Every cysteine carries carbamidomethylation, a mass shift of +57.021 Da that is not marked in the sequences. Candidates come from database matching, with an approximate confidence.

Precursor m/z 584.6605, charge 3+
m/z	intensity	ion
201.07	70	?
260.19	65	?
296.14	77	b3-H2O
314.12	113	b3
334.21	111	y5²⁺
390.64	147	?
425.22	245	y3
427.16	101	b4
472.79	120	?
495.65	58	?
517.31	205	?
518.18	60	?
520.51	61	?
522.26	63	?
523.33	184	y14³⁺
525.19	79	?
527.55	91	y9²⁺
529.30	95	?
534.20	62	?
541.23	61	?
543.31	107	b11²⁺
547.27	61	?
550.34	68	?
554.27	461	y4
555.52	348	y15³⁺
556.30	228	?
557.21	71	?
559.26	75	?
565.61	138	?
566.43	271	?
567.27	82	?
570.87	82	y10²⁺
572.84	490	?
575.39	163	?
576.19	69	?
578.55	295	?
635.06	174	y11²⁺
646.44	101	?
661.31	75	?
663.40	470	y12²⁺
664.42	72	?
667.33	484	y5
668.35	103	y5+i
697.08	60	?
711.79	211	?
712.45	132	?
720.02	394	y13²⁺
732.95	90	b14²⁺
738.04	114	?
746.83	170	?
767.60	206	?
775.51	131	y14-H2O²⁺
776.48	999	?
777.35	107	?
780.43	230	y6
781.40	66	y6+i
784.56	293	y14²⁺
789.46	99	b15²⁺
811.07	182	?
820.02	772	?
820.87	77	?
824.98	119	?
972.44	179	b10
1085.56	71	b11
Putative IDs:
1) SPELGKSSSVLLEHLR (confidence 0.99)
PTMs: none
Calculated mass: 1750.9577 Da
Precursor error: +1.1 ppm
Explained intensity: 42%
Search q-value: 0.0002
Stretches of unproven order: S8-V10

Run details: Run on Orbitrap Fusion ETD, fragmented with CID. MS2 resolution: low (0.5 m/z tolerance). Origin: chemical peptide synthesis.